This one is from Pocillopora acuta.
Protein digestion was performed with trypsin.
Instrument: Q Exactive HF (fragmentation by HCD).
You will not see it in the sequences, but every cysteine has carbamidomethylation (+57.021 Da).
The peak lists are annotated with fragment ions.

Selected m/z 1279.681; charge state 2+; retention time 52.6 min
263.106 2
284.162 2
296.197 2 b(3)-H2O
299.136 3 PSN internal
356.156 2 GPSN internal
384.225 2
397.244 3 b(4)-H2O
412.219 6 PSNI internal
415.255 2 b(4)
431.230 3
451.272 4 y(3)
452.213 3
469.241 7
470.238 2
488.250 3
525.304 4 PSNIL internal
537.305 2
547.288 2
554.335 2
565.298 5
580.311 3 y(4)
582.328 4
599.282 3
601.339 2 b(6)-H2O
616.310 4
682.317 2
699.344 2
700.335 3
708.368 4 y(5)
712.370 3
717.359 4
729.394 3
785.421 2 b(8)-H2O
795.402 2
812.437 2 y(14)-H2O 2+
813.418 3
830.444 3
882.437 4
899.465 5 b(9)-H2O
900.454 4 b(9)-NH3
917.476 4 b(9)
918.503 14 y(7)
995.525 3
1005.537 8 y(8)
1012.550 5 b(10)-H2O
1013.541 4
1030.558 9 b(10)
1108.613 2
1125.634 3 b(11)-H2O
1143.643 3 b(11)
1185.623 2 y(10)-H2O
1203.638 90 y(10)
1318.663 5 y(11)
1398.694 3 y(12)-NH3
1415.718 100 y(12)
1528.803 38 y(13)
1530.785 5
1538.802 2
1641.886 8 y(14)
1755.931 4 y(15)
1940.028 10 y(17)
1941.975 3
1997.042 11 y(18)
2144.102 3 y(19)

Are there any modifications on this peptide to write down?
No.

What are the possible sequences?
LSLTFGPSNILPDPTSPLQEYLR
Certainty: 0.99

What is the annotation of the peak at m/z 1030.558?
m/z 1030.558 is b(10): the first 10 residues (LSLTFGPSNI), charge 1+.

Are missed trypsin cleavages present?
No missed cleavages.

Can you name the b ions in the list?
b4, b9, b10 and b11.